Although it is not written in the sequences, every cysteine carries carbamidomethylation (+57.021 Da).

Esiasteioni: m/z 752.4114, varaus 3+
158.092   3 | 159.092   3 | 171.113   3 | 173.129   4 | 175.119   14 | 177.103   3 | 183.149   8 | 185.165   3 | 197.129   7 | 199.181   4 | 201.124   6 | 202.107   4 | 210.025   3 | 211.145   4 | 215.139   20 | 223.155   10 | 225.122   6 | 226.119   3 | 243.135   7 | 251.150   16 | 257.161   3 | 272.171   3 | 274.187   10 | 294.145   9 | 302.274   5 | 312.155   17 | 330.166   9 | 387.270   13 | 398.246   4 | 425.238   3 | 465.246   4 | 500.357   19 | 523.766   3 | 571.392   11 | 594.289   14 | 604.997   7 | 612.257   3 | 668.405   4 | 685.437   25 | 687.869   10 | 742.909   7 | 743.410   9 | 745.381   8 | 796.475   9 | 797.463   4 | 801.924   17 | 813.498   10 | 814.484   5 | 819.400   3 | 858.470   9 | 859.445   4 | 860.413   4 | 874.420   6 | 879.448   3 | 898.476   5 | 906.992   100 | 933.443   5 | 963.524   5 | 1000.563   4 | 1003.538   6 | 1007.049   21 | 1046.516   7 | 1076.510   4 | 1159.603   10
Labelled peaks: 175.119 -> y1, 272.171 -> y2, 1003.538 -> y8, 687.869 -> y11++, 745.381 -> y12++, 801.924 -> y13++, 858.470 -> y14++, 906.992 -> y15++, 1007.049 -> y17++, 243.135 -> b2, 330.166 -> b3, 158.092 -> y1-NH3, 898.476 -> y15-NH3++, 225.122 -> b2-H2O, 312.155 -> b3-H2O, 425.238 -> b4-H2O, 215.139 -> a2, 173.129 -> int LS-CO, 183.149 -> int LP-CO, 201.124 -> int LS, 211.145 -> int LP, 159.092 -> W immonium
Candidate sequences:
- ELSLPIIDNTRPTAYWLPR (0.99)
Mods: none; Molecular formula: C104H163N27O29; Calculated monoisotopic mass: 2254.2110 Da; Precursor mass error: +0.6 ppm; Cleavages seen: 10 of 18; Organism: Ectocarpus siliculosus; Observed mass: 2254.212 Da

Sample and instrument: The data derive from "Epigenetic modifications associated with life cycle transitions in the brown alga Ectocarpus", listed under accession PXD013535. Sample origin: Ectocarpus siliculosus. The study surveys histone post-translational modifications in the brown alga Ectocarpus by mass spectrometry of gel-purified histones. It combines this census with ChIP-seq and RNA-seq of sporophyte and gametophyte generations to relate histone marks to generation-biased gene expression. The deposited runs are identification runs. The proteins were cleaved with trypsin. The spectra come from Q Exactive HF-X, and fragmentation was by HCD.